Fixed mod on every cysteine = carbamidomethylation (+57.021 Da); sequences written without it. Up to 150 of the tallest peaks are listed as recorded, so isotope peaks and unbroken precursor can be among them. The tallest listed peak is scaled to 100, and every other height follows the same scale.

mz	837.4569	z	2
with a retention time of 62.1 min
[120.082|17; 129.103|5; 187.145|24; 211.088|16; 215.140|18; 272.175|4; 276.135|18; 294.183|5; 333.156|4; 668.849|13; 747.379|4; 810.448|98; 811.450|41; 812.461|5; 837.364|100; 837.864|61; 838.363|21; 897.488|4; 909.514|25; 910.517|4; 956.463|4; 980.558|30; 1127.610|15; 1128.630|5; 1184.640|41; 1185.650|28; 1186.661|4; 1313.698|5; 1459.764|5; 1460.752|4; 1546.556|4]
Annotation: 272.18 y2 +PR, 810.45 y8, 909.51 y9 +V, 980.56 y10 +A, 1127.61 y11 +F, 1184.64 y12 +G, 1459.76 y14 +FQ, 215.14 b2 +TI, 747.38 b7-18, 187.15 a2, 276.14 internal FQ, 294.18 internal PVP, 333.16 internal FQG, 120.08 Imm-F, 811.45 y8 isotope, 910.52 y9 isotope, 1185.65 y12 isotope, 1186.66 y12 2nd isotope
Proposed peptide: TIFQGFAVPSTGPVPR, probability 90%
Formula: C78H120N20O21
Precursor error: +3.3 ppm
Intensity explained: 61%
Source protein: Peptide peptide ABC transporter, periplasmic peptide-binding protein (BruAb2_0446, Q578R4)
Protein positions: 321-336
Protein's organism: Brucella abortus
Observed mass: 1672.899 Da
Residues the ladder does not order: T1-I2, F3-Q4, P9-V14, P15-R16

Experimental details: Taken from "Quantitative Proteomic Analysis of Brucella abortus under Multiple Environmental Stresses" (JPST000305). Taxonomy: Brucella abortus. Experimental condition: strain: 104-M; material: cells. Cleavage enzyme: trypsin. Instrument | Q Exactive.